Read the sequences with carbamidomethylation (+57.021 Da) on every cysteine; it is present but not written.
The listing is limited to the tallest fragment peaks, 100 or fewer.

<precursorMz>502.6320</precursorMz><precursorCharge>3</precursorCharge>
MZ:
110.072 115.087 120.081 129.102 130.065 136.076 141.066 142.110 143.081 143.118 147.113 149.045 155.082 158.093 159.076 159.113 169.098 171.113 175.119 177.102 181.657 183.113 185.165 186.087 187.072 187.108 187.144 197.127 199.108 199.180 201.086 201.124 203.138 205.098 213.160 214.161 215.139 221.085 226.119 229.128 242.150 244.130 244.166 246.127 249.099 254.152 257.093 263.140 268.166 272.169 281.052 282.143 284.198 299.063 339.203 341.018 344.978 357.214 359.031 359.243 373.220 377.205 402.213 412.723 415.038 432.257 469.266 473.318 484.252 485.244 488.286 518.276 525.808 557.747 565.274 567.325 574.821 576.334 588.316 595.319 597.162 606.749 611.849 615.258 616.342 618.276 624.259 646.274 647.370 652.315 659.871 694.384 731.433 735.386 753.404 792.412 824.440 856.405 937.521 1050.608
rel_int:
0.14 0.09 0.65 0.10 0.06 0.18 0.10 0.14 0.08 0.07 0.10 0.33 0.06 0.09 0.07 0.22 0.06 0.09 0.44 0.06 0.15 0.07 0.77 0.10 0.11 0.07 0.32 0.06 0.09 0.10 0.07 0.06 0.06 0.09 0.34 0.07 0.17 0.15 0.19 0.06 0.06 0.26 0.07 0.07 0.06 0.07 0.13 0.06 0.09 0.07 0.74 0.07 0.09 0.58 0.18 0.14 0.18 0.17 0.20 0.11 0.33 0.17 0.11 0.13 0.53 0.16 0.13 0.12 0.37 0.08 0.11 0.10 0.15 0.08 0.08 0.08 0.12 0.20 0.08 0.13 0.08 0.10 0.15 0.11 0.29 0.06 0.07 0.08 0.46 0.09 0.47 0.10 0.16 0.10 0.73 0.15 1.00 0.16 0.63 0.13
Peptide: IVAATLLAHQELAR
Assignment confidence: 99%
Competing matches: none
Elemental formula: C67H116N20O19
Monoisotopic mass: 1504.8726 Da
Intensity explained: 40%
Cleavages seen: 11 of 13
Protein match: Malonyl CoA-acyl carrier protein transacylase (fabD, P9WNG5)
Protein's organism: Mycobacterium tuberculosis
Precursor neutral mass: 1504.874 Da
Order taken from the database: I1-V2, L12-A13
Matched peaks: 824.440 y7+, 185.165 a2+, 753.404 y6+, 937.521 y8+, 647.370 y12++, 175.119 y1+, 213.160 b2+, 616.342 y5+, 244.130 int AAT, 576.334 y10++, 226.119 int AAT-H2O, 377.205 y6++, 357.214 int AATL, 525.808 y9++, 611.849 y11++, 110.072 imm. H, 469.266 y8++, 412.723 y7++, 1050.608 y9+, 488.286 y4+, 359.243 y3+, 735.386 y6-H2O+, 158.093 y1-NH3+, 284.198 b3+, 567.325 y10-H2O++, 242.150 int VAA, 229.128 y2-NH3+

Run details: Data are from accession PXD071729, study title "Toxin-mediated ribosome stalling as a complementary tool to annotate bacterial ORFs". Sampled organism(s): Mycobacterium tuberculosis H37Rv. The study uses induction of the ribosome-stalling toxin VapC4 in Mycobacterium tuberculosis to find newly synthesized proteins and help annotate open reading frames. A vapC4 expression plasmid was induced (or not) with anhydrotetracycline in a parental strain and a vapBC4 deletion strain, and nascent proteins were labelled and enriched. Proteolysis: trypsin. Spectrometer: Orbitrap Eclipse.